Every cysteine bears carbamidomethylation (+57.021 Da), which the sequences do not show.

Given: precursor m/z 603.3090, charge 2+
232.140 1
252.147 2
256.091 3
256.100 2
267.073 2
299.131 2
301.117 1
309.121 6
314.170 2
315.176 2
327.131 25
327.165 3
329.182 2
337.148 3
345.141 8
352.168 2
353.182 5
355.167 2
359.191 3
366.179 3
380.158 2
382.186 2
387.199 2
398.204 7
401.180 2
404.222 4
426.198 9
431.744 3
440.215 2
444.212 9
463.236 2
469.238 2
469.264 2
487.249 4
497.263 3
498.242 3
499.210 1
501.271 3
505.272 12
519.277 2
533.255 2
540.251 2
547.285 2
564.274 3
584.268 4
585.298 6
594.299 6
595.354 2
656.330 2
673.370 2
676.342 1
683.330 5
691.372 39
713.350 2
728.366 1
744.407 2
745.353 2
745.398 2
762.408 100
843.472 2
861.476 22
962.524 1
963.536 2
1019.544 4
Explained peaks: [(232.140, "y2"), (404.222, "y4"), (505.272, "y5"), (691.372, "y7"), (762.408, "y8"), (861.476, "y9"), (962.524, "y10"), (1019.544, "y11"), (345.141, "b4"), (444.212, "b5"), (315.176, "y3-H2O"), (387.199, "y4-NH3"), (843.472, "y9-H2O"), (501.271, "y11-H2O(2+)"), (327.131, "b4-H2O"), (426.198, "b5-H2O"), (584.268, "b7-H2O"), (683.330, "b8-H2O"), (594.299, "precursor-H2O(2+)"), (329.182, "internal GTVA"), (359.191, "internal TVAS")]
Leading candidate: ADGTVASVTATGR
ID confidence: 99%
Chemical formula: C48H84N16O20
Theoretical neutral mass: 1204.6048 Da
Explained intensity: 72%
From protein: Autotransporter protein (CCNA_00290, A0A0H3C5K7)
Residues: 493-505
Protein's organism: Caulobacter vibrioides
Precursor neutral mass: 1204.603 Da

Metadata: Organism of origin: Caulobacter vibrioides NA1000. Recorded for this sample: strain: NA1000; medium: PYE. Protease used: trypsin. Acquisition instrument: timsTOF Pro.